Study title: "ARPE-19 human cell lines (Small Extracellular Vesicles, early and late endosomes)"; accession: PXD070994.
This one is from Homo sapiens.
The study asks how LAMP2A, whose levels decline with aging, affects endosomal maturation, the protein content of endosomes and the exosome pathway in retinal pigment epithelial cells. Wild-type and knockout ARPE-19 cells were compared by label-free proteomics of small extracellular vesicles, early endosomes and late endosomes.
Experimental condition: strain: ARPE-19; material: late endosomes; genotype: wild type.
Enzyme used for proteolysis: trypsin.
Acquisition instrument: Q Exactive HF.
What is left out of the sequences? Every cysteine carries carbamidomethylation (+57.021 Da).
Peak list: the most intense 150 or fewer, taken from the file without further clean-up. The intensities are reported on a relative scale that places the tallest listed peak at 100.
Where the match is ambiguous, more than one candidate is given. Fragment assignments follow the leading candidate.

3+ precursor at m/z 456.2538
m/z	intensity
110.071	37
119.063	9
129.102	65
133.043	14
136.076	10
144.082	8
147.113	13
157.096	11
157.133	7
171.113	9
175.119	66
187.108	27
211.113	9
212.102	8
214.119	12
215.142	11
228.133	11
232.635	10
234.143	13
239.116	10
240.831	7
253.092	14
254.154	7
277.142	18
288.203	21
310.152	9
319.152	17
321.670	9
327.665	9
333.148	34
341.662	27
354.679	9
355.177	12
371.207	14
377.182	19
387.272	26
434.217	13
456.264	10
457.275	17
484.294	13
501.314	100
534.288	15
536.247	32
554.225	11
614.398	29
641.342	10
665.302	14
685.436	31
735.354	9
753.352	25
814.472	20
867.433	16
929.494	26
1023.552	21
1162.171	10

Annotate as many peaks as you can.
- y1+ +R, 175.119
- y2+ +L, 288.203
- y3+ +V, 387.272
- y4+ +N, 501.314
- y5+ +I, 614.398
- y6+ +A, 685.436
- y7+ +E, 814.472
- b5++, 277.142
- b6++ +E, 341.662
- b7+ +A, 753.352
- b7++, 377.182
- b4-NH3++, 211.113
- b5-NH3+, 536.247
- b6-NH3++, 333.148
- internal-NV, 214.119
- internal-IN, 228.133
- internal-TH, 239.116
- internal-HD, 253.092
- internal-ATH, 310.152
- imm H, 110.071

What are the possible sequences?
1. KATHDEAINVLR (99%)